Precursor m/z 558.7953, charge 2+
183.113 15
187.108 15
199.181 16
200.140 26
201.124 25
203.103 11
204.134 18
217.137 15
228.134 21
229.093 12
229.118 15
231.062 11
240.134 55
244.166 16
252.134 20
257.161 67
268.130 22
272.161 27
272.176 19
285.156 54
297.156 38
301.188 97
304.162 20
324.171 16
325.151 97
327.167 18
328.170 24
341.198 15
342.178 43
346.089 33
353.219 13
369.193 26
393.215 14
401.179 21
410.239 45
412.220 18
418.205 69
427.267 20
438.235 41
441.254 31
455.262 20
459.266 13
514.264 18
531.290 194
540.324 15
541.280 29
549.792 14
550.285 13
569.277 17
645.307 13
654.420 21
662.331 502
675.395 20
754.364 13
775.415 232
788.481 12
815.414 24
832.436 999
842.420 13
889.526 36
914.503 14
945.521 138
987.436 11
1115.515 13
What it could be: {"GNIGLMLNER": "firm"}
Chemical formula: C46H81N15O15S
Calculated monoisotopic mass: 1115.5757 Da
Explained intensity: 76%
Neutral mass: 1115.576 Da
Order not shown by the fragments: G1-N2, E9-R10
Identified fragments: 200.140 -> internal NI-CO, 228.134 -> internal NI, 257.161 -> a3, 268.130 -> b3-NH3, 285.156 -> b3, 304.162 -> y2, 324.171 -> b4-H2O, 325.151 -> b4-NH3, 342.178 -> b4, 401.179 -> y3-NH3, 418.205 -> y3, 427.267 -> a5, 438.235 -> b5-NH3, 455.262 -> b5, 514.264 -> y4-NH3, 531.290 -> y4, 549.792 -> parent-H2O^2, 550.285 -> parent-NH3^2, 569.277 -> b6-NH3, 645.307 -> y5-NH3, 662.331 -> y5, 775.415 -> y6, 815.414 -> y7-NH3, 832.436 -> y7, 945.521 -> y8

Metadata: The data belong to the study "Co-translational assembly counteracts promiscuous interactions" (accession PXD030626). Biological source: Saccharomyces cerevisiae. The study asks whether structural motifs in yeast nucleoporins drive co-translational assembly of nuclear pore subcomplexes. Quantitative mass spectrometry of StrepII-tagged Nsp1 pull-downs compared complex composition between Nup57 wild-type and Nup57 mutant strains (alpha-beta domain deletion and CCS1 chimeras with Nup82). Conditions of this sample: material: affinity pull-down eluate. Peptides were produced with trypsin as the protease. Note that the instrument was Orbitrap Fusion Lumos. Fragments with a clear isotope pattern were recalculated as singly charged ions.